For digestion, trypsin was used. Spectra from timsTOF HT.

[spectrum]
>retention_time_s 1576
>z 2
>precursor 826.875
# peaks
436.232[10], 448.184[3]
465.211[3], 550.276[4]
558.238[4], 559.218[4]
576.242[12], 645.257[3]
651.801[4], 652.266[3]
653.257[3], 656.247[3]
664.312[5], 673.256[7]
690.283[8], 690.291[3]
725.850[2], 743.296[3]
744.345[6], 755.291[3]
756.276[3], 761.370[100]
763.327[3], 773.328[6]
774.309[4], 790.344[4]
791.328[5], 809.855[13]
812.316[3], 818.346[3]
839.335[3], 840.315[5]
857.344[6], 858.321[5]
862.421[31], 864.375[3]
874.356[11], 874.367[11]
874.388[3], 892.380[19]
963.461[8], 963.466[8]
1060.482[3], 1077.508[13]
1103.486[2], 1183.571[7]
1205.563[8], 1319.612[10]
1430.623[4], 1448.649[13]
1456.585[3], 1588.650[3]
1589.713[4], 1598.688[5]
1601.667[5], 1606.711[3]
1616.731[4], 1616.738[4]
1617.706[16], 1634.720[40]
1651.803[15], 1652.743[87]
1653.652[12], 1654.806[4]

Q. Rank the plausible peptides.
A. GFENQNTTPNNGGFR 0.99

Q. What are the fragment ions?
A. 436.232: y4 | 550.276: y5 | 664.312: y6 | 761.370: y7 | 862.421: y8 | 963.466: y9 | 1077.508: y10 | 1205.563: y11 | 1319.612: y12 | 1448.649: y13 | 448.184: b4 | 576.242: b5 | 690.283: b6 | 791.328: b7 | 892.380: b8 | 1103.486: b10 | 744.345: y7-NH3 | 1060.482: y10-NH3 | 651.801: y12-NH3^2+ | 1430.623: y13-H2O | 558.238: b5-H2O | 559.218: b5-NH3 | 673.256: b6-NH3 | 773.328: b7-H2O | 774.309: b7-NH3 | 874.367: b8-H2O | 1652.743: prec

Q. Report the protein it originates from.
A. Translation initiation factor IF-2 (D1632_09330, A0A3M7LAM7), residues 170 to 184.

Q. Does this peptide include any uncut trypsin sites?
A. Zero.

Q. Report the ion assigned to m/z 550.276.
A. m/z 550.276 is assigned as y5, that is, the last 5 residues (NGGFR), charge 1+.

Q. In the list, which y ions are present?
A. y4, y5, y6, y7, y8, y9, y10, y11, y12 and y13.